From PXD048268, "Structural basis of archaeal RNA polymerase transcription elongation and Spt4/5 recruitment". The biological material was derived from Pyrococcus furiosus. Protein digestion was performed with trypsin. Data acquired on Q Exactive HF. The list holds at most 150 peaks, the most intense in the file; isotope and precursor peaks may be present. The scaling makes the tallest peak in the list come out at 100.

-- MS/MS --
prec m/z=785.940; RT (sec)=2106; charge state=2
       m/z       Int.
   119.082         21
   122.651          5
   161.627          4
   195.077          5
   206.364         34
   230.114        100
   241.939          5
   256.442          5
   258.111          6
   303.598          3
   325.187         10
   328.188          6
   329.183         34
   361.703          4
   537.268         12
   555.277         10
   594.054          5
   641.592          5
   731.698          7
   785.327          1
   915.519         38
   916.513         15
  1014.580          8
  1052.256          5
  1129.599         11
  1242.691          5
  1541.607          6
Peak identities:
915.519: y8
1014.580: y9
1129.599: y10
1242.691: y11
230.114: b2
329.183: b3
258.111: QE internal
325.187: PVQ internal
328.188: VLD internal
555.277: PVQET internal
Matches:
1. TQVLDVPVQETITK, probability 90%
PTMs: none
Formula: C69H119N17O24
Share of listed intensity explained: 62%
Backbone bonds with an ion: 5 of 13
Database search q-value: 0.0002
Source protein: Prokaryotic stomatin (PF1534, Q8U0Q1)
Location: 67-80
Measured neutral mass: 1569.865 Da